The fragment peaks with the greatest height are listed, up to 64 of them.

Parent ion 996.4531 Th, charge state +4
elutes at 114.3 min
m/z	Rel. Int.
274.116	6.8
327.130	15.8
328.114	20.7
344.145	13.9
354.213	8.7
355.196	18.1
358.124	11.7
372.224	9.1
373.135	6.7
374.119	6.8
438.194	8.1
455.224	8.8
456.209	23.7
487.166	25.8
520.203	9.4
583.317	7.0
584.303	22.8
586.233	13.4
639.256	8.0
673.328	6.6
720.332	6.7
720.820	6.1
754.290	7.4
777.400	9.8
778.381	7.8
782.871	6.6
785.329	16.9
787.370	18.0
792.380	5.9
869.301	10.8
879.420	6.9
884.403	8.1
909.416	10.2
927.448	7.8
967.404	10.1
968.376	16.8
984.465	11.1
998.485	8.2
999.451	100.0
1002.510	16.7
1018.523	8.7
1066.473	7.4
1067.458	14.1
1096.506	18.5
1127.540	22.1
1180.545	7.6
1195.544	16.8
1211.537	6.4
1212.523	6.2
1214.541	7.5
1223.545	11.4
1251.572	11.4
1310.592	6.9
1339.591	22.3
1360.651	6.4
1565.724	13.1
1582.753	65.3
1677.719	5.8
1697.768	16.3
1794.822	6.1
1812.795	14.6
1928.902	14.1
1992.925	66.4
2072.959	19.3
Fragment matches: y3 at 372.224 | y5 at 673.328 | y6 at 787.370 | y8 at 999.451 | y9 at 1127.540 | y13 at 1582.753 | y14 at 1697.768 | y15 at 1812.795 | y17 at 2072.959 | b3 at 344.145 | b12++ at 720.332 | y3-H2O at 354.213 | y3-NH3 at 355.196 | y7-H2O at 884.403 | y13-NH3 at 1565.724 | y13-H2O++ at 782.871 | y15-H2O at 1794.822 | y20-NH3++ at 1214.541 | b8-NH3 at 909.416 | b8-NH3++ at 455.224 | int DPN at 327.130 | int DDP at 328.114 | int DEQ at 373.135 | int KPDD at 456.209 | int DEQF at 520.203 | int PNDKK at 583.317 | int PDDKK at 584.303
Interpretation: IDDPNDKKPDDWVDEQFIDDPDDKKPDNWDQPK
Est. probability: 90%
Mods: none
Chemical formula: C174H252N44O64
Theoretical neutral mass: 3981.7817 Da
Precursor mass error: +0.4 ppm
Cleavages seen: 11 of 32
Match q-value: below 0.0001
Observed mass: 3981.783 Da
Order not shown by the fragments: I1-D3, P4-W12, V13-Q16, F17-I18, P21-K24, P26-D27, W29-D30, Q31-K33

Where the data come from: Source species: Schistosoma mansoni. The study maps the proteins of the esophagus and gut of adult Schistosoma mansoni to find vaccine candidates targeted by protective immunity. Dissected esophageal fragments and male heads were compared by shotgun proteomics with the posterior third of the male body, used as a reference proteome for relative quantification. Experimental condition: material: male posterior third (back end); time: adult, 45 days after mouse infection; sex: male. The sample was digested using trypsin.